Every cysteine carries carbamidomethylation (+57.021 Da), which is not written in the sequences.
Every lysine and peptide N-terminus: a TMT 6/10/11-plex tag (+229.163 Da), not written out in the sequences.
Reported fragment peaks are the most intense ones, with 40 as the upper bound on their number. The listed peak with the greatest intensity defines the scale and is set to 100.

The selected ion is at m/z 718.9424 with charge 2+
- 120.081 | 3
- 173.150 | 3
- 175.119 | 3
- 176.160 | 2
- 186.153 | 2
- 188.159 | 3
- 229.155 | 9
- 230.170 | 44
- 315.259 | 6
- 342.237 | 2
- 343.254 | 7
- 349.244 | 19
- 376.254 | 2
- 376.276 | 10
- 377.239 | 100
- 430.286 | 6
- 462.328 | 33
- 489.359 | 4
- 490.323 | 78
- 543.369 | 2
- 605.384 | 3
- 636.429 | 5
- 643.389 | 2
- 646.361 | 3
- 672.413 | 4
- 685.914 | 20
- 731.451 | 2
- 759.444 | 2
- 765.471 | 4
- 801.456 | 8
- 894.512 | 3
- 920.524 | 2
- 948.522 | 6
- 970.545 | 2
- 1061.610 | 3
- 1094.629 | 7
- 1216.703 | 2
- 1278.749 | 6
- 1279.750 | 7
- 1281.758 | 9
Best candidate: LSLEEFIK (prob. 0.99)
PTMs: only the fixed ones; Elemental formula: C62[13C]8H115N11[15N]2O18; Calculated monoisotopic mass: 1435.8692 Da; Error: +0.7 ppm; Share of listed intensity explained: 29%; Bond coverage: 7 of 7; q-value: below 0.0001; Protein match: Hippocalcin-like protein 1 (Hpcal1, P62749); Location: 164-171; Organism: Rattus norvegicus; Observed mass: 1435.870 Da; Residues whose order the peaks leave open: none
Peaks accounted for: F immonium (120.081) | cleaved tag (230.170) | a1 (315.259) | b1 (343.254) | y1 (376.276) | b2 (430.286) | y2 (489.359) | b3 (543.369) | y3 (636.429) | b4 (672.413) | y4 (765.471) | b5 (801.456) | y5 (894.512) | a6 (920.524) | b6 (948.522) | b7 (1061.610) | y7 (1094.629)

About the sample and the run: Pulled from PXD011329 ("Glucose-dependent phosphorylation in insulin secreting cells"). The sample under study is from Rattus norvegicus. Sample details: strain: INS-1E; material: cell lysate; medium: Krebs-Ringer bicarbonate HEPES buffer; multiplexed conditions: high glucose 16.7 mM and low glucose 2.5 mM at 5, 30 and 60 min. The proteins were cleaved with trypsin. Instrument of acquisition: LTQ Orbitrap Elite.